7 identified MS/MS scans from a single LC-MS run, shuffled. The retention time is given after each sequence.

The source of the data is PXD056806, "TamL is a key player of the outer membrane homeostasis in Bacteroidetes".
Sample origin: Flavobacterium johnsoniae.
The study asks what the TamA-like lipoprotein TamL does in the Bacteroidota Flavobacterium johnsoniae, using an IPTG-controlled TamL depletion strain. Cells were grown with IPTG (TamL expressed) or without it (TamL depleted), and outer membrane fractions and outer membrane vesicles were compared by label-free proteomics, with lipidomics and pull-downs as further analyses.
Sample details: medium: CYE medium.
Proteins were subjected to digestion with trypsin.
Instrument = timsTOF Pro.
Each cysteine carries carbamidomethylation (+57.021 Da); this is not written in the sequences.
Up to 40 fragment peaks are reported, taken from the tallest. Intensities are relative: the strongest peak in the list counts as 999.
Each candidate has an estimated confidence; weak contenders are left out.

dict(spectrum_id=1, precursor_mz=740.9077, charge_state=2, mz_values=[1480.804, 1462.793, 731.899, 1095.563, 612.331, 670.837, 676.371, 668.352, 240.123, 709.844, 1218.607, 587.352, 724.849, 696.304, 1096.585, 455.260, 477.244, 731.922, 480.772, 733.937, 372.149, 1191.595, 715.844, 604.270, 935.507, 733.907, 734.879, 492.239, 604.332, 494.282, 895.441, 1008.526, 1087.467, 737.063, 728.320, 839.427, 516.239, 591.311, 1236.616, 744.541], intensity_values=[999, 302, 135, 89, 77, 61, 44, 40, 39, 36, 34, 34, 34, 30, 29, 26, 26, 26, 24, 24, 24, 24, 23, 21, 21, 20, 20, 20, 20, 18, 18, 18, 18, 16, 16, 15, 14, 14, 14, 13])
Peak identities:
604.332 → y5
895.441 → y8 +GYA
1008.526 → y9 +L
1095.563 → y10 +S
612.331 → y11^2 +K
676.371 → y12^2 +K
455.260 → b4-H2O
1218.607 → b11-NH3
731.899 → parent-H2O^2
Top hit: EKKSLGYATQEVK
Certainty: 0.99
Elution time: 13.1 minutes

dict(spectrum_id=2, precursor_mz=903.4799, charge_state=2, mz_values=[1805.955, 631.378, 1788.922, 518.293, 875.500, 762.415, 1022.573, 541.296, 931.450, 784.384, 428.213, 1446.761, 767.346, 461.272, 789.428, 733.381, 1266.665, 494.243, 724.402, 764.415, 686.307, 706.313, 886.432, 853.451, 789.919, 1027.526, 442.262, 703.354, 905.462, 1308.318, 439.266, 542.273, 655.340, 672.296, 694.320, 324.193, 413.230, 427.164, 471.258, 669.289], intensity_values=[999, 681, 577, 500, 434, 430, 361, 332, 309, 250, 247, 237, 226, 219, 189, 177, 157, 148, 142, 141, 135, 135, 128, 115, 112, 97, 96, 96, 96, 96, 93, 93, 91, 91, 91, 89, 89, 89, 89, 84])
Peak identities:
461.272 → y4
518.293 → y5 +G
631.378 → y6 +I
762.415 → y7 +M
875.500 → y8 +L
1022.573 → y9 +F
789.428 → y14^2
541.296 → b5
655.340 → b6 +N
784.384 → b7 +E
931.450 → b8 +F
1446.761 → y13-H2O
324.193 → b3-H2O
1805.955 → parent
428.213 → internal DIQA
Top hit: LDIQANEFLMIGNSLK
Certainty: 0.99
Elution time: 78.8 minutes

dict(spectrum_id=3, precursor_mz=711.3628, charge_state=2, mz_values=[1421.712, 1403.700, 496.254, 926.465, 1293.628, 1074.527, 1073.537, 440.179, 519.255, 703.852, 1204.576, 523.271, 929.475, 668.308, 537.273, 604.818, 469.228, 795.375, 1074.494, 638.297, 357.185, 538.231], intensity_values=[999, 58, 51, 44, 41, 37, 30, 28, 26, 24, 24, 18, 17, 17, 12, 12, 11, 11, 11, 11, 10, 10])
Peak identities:
496.254 → y4
1293.628 → y11
537.273 → b5
926.465 → b8 +EFL
1073.537 → b9 +F
1204.576 → b10 +M
519.255 → b5-H2O
795.375 → b7-H2O
1421.712 → parent
Top hit: KGTSYEFLFMAK
Certainty: 0.99
Elution time: 65.1 minutes

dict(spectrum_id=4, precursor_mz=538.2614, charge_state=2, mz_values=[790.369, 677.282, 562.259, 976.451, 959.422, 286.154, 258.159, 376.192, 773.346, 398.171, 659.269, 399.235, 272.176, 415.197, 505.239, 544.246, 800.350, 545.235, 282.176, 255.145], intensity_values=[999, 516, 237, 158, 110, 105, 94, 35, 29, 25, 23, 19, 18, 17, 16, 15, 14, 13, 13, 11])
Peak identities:
376.192 → y3 +NSR
505.239 → y4 +E
562.259 → y5 +G
677.282 → y6 +D
790.369 → y7 +L
976.451 → y8 +W
286.154 → b2 +VW
399.235 → b3 +L
544.246 → y5-H2O
545.235 → y5-NH3
659.269 → y6-H2O
773.346 → y7-NH3
959.422 → y8-NH3
258.159 → a2
415.197 → internal WLD
Top hit: VWLDGENSR
Certainty: 0.99
Elution time: 30.1 minutes

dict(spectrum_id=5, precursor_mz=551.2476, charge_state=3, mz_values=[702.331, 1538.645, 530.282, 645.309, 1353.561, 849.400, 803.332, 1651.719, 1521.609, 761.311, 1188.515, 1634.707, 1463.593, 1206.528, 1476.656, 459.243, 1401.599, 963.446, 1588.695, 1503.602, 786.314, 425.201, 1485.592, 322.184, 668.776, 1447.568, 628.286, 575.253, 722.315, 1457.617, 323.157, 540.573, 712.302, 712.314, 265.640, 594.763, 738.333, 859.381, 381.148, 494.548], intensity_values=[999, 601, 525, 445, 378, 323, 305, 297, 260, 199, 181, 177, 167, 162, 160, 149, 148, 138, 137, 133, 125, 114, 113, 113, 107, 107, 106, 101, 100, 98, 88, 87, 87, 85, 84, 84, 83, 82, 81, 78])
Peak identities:
322.184 → y2 +FR
459.243 → y3 +H
530.282 → y4 +A
645.309 → y5 +D
323.157 → y5^2
702.331 → y6 +G
849.400 → y7 +F
425.201 → y7^2
963.446 → y8 +N
1206.528 → y10 +EN
1353.561 → y11 +M[+15.9949]
494.548 → y12^3 +Q
1538.645 → y13 +G
575.253 → b5
803.332 → b7 +NN
628.286 → y5-NH3
1188.515 → y10-H2O
594.763 → y10-H2O^2
668.776 → y11-NH3^2
1463.593 → y12-H2O
1521.609 → y13-NH3
761.311 → y13-NH3^2
786.314 → b7-NH3
1651.719 → parent
381.148 → internal GDAH
Top hit: IGQM[+15.9949]ENNFGDAHFR
Certainty: 0.99
Elution time: 40.6 minutes

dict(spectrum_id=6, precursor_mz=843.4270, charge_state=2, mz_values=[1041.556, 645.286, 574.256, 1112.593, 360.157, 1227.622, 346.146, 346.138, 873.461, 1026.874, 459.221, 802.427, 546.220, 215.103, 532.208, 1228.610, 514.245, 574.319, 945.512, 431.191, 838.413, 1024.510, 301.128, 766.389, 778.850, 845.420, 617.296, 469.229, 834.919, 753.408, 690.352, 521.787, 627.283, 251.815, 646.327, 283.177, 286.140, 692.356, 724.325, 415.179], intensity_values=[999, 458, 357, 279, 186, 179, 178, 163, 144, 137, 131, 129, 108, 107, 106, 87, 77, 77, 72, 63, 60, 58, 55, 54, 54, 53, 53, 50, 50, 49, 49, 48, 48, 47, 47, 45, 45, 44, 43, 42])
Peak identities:
574.319 → y5
802.427 → y7 +ID
873.461 → y8 +A
1041.556 → y10 +PA
1112.593 → y11 +A
1227.622 → y12 +D
215.103 → b2 +DV
346.146 → b3 +M
459.221 → b4 +I
574.256 → b5 +D
645.286 → b6 +A
627.283 → b6-H2O
724.325 → b7-H2O
617.296 → a6
834.919 → parent-NH3^2
360.157 → internal MID
415.179 → internal AIDD
Top hit: DVMIDAPAAIDDAQLK
Certainty: 0.99
Elution time: 69.4 minutes

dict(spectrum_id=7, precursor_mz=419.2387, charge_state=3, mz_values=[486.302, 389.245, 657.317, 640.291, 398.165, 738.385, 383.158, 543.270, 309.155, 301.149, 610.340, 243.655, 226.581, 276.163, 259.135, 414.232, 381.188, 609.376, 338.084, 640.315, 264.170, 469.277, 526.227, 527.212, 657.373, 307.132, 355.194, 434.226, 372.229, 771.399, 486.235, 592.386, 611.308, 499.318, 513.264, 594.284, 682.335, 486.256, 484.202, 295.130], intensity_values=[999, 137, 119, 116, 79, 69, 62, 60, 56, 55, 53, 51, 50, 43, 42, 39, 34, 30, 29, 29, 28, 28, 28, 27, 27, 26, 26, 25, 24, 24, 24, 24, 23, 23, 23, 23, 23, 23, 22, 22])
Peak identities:
276.163 → y2 +TR
389.245 → y3 +I
486.302 → y4 +P
243.655 → y4^2
301.149 → b3 +GKD
414.232 → b4 +L
543.270 → b5 +E
657.317 → b6 +N
434.226 → b8^2 +LP
259.135 → y2-NH3
372.229 → y3-NH3
469.277 → y4-NH3
640.291 → b6-NH3
486.256 → internal KDLE
Top hit: GKDLENLPITR
Certainty: 0.99
Elution time: 37.2 minutes